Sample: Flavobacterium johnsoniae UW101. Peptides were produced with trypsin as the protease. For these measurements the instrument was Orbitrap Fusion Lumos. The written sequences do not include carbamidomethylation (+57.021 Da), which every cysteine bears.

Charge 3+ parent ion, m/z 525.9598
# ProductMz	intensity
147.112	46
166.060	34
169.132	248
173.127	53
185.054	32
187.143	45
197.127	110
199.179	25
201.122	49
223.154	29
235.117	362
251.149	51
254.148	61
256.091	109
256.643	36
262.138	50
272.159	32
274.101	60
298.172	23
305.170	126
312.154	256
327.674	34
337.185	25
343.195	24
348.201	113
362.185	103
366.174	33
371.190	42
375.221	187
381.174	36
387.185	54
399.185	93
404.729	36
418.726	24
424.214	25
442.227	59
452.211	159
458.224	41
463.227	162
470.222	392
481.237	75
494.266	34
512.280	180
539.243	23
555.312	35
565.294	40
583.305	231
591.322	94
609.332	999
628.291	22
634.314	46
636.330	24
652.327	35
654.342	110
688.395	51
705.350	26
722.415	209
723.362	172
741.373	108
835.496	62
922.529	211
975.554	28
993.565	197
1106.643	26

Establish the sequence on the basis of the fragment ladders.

From precursor m/z 525.9598 and charge 3+, the neutral mass comes to 1574.858 Da.

y ions: C-terminus first, starting mass water plus a proton (19.018):
y1 147.112: +128.094 = K
y2 262.138: +115.026 = D
y3 375.221: +113.083 = L/I
y4 512.280: +137.059 = H
y5 609.332: +97.052 = P
y6 722.415: +113.083 = L/I
y7 835.496: +113.081 = L/I
y8 922.529: +87.033 = S
y9 993.565: +71.036 = A
y10 1106.643: +113.078 = L/I
Remainder from the last y ion to MH+: 469.22 = a stretch that the mass alone does not identify

Starting from a proton (1.007), the b series reads from the N-terminus:
b2 197.127: +196.120 = maybe P + V; order not shown
b3 312.154: +115.027 = D
b4 399.185: +87.031 = S
b5 470.222: +71.037 = A
b6 583.305: +113.083 = L/I
b7 654.342: +71.037 = A
b8 741.373: +87.031 = S

So far the sequence reads [196.120]DSALASLLPHLDK, with masses in place of the unread parts. L stands for leucine or isoleucine, which have the same mass.

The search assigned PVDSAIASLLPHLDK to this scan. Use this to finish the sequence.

196.120 Da is PV, whose residues add up to 196.121.
Peptide mass: 1574.867 Da (calculated).

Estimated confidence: 0.99
Peak labels: 147.112 = y1, 169.132 = a2, 173.127 = int SL-CO, 197.127 = b2, 201.122 = int SL, 223.154 = int HL-CO, 235.117 = int PH, 251.149 = int HL, 254.148 = int SAI-H2O, 256.091 = int DSA-H2O, 256.643 = y4^2+, 262.138 = y2, 272.159 = int SAI, 274.101 = int DSA, 305.170 = y5^2+, 312.154 = b3, 343.195 = int SAIA, 348.201 = int LPH, 366.174 = int HLD, 371.190 = a4, 375.221 = y3, 381.174 = b4-H2O, 387.185 = int DSAI, 399.185 = b4, 442.227 = a5, 452.211 = b5-H2O, 463.227 = int PHLD, 470.222 = b5, 494.266 = y4-H2O, 512.280 = y4, 555.312 = a6, 565.294 = b6-H2O, 583.305 = b6, 591.322 = y5-H2O, 609.332 = y5, 636.330 = b7-H2O, 654.342 = b7, 722.415 = y6, 723.362 = b8-H2O, 741.373 = b8, 835.496 = y7, 922.529 = y8, 975.554 = y9-H2O, 993.565 = y9, 1106.643 = y10